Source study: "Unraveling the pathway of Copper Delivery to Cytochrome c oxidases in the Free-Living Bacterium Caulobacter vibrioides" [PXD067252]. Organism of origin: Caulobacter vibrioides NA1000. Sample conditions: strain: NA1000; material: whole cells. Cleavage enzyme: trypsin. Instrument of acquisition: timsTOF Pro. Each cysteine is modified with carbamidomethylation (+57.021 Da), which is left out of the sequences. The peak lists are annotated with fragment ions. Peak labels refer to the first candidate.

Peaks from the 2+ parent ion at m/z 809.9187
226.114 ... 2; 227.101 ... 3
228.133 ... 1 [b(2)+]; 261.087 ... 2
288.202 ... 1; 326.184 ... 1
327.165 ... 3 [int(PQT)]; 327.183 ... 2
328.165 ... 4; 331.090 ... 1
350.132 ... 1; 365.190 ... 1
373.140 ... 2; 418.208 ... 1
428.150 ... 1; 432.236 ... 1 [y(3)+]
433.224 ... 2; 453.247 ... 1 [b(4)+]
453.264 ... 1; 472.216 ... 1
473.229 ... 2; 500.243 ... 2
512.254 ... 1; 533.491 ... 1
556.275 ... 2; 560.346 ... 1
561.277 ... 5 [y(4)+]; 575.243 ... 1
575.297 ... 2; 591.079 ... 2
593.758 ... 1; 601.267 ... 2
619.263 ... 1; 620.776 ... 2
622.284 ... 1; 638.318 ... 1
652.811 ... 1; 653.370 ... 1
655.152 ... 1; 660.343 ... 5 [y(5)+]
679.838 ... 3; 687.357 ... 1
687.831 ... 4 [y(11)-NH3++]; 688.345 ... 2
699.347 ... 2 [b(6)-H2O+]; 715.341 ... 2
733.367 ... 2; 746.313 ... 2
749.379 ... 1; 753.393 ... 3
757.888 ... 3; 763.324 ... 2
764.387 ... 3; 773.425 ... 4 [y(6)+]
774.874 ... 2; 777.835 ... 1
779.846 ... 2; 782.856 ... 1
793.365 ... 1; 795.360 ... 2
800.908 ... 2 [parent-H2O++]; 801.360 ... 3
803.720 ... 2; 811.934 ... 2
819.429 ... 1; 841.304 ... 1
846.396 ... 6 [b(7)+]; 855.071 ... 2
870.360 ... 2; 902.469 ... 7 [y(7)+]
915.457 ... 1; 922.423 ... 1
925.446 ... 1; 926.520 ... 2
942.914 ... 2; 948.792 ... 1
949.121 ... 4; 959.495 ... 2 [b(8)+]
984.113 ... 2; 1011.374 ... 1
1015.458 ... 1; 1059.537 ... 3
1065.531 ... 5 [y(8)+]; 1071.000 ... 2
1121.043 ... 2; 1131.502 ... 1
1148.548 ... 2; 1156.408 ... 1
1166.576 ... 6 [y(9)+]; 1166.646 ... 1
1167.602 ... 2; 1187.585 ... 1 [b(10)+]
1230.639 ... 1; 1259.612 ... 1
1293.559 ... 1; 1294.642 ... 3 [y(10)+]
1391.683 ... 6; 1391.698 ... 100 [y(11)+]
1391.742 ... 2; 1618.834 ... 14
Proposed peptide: NLPQTYEIVEAWR (prob. 99%)
Modified residues: none
Elemental formula: C74H111N19O22
Monoisotopic mass: 1617.8151 Da
Intensity explained: 51%
Measured neutral mass: 1617.823 Da